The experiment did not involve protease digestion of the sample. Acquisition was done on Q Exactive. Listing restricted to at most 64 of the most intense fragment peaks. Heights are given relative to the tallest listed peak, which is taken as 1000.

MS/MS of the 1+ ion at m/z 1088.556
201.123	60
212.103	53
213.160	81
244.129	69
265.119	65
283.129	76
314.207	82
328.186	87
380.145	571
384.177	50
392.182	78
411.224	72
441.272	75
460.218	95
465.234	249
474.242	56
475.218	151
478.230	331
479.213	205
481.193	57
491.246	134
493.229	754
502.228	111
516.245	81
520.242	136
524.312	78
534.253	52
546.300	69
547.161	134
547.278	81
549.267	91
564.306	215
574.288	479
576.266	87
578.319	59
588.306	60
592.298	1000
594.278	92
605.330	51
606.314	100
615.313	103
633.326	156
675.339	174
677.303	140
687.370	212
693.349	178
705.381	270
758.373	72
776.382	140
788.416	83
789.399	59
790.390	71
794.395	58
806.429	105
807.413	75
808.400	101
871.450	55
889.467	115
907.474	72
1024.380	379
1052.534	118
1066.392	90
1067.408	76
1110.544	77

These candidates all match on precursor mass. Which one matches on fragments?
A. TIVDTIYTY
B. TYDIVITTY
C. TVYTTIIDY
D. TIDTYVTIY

TYDIVITTY, candidate B. How many b and y ions does each candidate match? 4 for A, 9 for B, 3 for C and 4 for D.

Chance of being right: 0.99
Assignments: [(213.160, "internal-IV"), (265.119, "b2"), (283.129, "y2"), (314.207, "internal-VIT"), (328.186, "internal-DIV"), (380.145, "b3"), (384.177, "y3"), (392.182, "internal-YDI"), (441.272, "internal-DIVI"), (465.234, "a4"), (475.218, "b4-H2O"), (493.229, "b4"), (564.306, "a5"), (574.288, "b5-H2O"), (578.319, "y5-H2O"), (592.298, "b5"), (687.370, "b6-H2O"), (705.381, "b6"), (788.416, "b7-H2O"), (806.429, "b7"), (889.467, "b8-H2O"), (907.474, "b8")]